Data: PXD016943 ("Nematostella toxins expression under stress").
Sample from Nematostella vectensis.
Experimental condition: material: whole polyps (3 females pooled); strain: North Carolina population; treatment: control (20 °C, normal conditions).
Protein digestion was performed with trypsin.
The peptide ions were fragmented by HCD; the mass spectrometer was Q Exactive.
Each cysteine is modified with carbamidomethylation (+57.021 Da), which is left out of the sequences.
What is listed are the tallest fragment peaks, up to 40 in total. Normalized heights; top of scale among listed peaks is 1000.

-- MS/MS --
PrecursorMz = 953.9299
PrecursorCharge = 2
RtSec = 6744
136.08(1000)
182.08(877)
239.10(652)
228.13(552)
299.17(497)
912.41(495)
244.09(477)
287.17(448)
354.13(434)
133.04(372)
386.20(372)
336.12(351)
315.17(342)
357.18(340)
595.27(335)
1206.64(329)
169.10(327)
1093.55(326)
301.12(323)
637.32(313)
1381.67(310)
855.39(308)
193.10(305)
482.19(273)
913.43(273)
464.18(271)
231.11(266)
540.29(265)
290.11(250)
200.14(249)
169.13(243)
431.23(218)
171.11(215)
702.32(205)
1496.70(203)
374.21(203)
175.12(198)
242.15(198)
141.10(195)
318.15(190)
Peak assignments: 136.08 immonium Y, 171.11 int. GI, 182.08 y1, 228.13 int. GGI, 239.10 y2, 242.15 int. GIA, 244.09 int. GAD, 287.17 a4, 299.17 int. GGIA, 301.12 int. GADG, 315.17 b4, 318.15 int. YGP, 336.12 y3-H2O, 354.13 y3, 357.18 int. LGAD, 374.21 int. PYL, 386.20 b5, 431.23 int. GPYL, 464.18 y5-H2O, 482.19 y5, 595.27 y6, 855.39 y8, 912.41 y9
Proposed peptides:
- SGGIATEESYGPYLGADGY 99%
Modifications: none | Molecular formula: C84H119N19O32 | Error: +9.6 ppm | Bonds covered: 9 of 18 | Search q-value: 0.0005 | Protein match: Counting factor associated protein D (NEMVEDRAFT_v1g185623, A7S4P4) | Position in protein: 408-426 | Measured neutral mass: 1905.845 Da | Termini: one end was not made by the enzyme | Order not fixed by the main ion series: S1-I4, T6-Y10, P12-Y13, G15-A16